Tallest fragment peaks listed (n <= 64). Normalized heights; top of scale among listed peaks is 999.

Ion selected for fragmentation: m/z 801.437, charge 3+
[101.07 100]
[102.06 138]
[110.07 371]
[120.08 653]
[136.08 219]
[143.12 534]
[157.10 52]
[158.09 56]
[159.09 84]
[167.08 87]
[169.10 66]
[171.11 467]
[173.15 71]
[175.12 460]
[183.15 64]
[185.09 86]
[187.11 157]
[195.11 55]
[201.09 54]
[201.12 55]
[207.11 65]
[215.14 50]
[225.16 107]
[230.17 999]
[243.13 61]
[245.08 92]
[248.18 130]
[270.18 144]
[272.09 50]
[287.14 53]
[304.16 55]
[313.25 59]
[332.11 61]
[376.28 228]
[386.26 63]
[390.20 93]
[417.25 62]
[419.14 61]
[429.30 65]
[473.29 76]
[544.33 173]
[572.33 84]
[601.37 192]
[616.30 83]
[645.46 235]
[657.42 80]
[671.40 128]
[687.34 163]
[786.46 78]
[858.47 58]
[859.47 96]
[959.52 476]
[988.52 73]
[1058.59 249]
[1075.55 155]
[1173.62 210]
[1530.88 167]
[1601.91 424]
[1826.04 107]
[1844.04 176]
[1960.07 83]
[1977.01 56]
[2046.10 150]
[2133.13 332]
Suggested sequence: GLVSSDELAK(+229.16)DVTGAEALLER
Chance of being right: 99%
Could also be: none found
Mods: a TMT 6/10/11-plex tag on K10 | Explained intensity: 63% | Source protein: Spectrin alpha chain, non-erythrocytic 1 (SPTAN1, Q13813) | Location: 1360-1380 | Neutral mass: 2401.289 Da
Ions assigned:
[101.07 100] ?
[102.06 138] immonium E
[110.07 371] ?
[120.08 653] ?
[136.08 219] ?
[143.12 534] a2
[157.10 52] ?
[158.09 56] y1-NH3
[159.09 84] ?
[167.08 87] ?
[169.10 66] int. VS-H2O
[171.11 467] b2
[173.15 71] ?
[175.12 460] y1
[183.15 64] ?
[185.09 86] ?
[187.11 157] int. VS
[195.11 55] ?
[201.09 54] int. AE
[201.12 55] int. VT
[207.11 65] ?
[215.14 50] int. EL-CO
[225.16 107] ?
[230.17 999] tag ion
[243.13 61] int. EL
[245.08 92] int. DE
[248.18 130] ?
[270.18 144] b3
[272.09 50] ?
[287.14 53] y2-NH3
[304.16 55] y2
[313.25 59] ?
[332.11 61] int. SDE
[376.28 228] ?
[386.26 63] ?
[390.20 93] ?
[417.25 62] y3
[419.14 61] int. SSDE
[429.30 65] int. AK(+229.16)
[473.29 76] int. K(+229.16)D
[544.33 173] int. AK(+229.16)D
[572.33 84] ?
[601.37 192] y5
[616.30 83] ?
[645.46 235] ?
[657.42 80] int. LAK(+229.16)D
[671.40 128] ?
[687.34 163] ?
[786.46 78] ?
[858.47 58] y8
[859.47 96] ?
[959.52 476] y9
[988.52 73] ?
[1058.59 249] y10
[1075.55 155] ?
[1173.62 210] y11
[1530.88 167] y12
[1601.91 424] y13
[1826.04 107] y15-H2O
[1844.04 176] y15
[1960.07 83] ?
[1977.01 56] ?
[2046.10 150] y17
[2133.13 332] y18

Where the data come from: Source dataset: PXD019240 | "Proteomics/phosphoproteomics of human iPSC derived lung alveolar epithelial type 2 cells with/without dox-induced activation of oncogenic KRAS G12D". The sample was obtained from Homo sapiens. Sample details: strain: iPSC line with NKX2-1 GFP and SFTPC tdTomato reporters; material: iPSC-derived alveolar epithelial type 2 cells; genotype: doxycycline-inducible KRAS G12D in AAVS1; extract: whole proteome; tmt mix: doxycycline vs vehicle. Proteins were cut into peptides with trypsin. The measurements were made on Q Exactive HF-X. Peaks come from MaxQuant's processed lists, in which most multiply charged fragments are given as 1+.